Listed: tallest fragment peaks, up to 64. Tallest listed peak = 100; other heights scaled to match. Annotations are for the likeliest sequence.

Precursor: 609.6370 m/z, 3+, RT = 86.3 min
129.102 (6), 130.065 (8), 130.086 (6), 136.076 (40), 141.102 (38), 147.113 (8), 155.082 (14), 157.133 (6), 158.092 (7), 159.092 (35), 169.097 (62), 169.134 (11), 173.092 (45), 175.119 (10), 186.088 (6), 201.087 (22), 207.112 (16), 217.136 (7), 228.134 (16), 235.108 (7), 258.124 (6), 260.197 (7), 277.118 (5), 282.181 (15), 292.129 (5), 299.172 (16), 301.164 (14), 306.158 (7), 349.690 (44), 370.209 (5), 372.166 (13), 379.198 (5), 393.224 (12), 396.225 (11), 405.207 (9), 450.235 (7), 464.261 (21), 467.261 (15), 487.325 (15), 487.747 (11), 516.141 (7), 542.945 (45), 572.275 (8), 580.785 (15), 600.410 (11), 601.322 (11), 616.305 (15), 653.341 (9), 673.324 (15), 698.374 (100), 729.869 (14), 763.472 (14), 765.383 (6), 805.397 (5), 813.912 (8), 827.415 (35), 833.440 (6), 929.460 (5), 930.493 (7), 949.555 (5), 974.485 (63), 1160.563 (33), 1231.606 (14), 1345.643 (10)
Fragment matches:
175.119,y1
393.224,y3
464.261,y4
601.322,y5
301.164,y5²⁺
698.374,y6
349.690,y6²⁺
827.415,y7
974.485,y8
487.747,y8²⁺
1160.563,y9
580.785,y9²⁺
1231.606,y10
616.305,y10²⁺
1345.643,y11
673.324,y11²⁺
729.869,y12²⁺
765.383,y13²⁺
813.912,y14²⁺
542.945,y14³⁺
201.087,b2
158.092,y1-NH3
405.207,y7-H2O²⁺
572.275,y9-NH3²⁺
805.397,y14-NH3²⁺
173.092,a2
141.102,PA-CO internal
169.097,PA internal
186.088,NA internal
228.134,LN internal
258.124,AW internal
277.118,FE internal
282.181,PAL internal
299.172,ALN internal
306.158,PHA internal
370.209,ALNA internal
372.166,NAW internal
396.225,PALN internal
467.261,PALNA internal
653.341,PALNAW internal
159.092,immonium W
Match: AEPALNAWFEPHAFAR (99%)
Molecular formula: C86H119N23O22
Explained intensity: 79%
Measured neutral mass: 1825.889 Da
Residues whose order the peaks leave open: A1-E2, F14-A15

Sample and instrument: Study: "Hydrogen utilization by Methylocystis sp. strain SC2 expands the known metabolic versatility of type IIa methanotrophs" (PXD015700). The sample analysed here came from Methylocystis hydrogenophila. Protease: trypsin. Mass spectrometer: Q Exactive.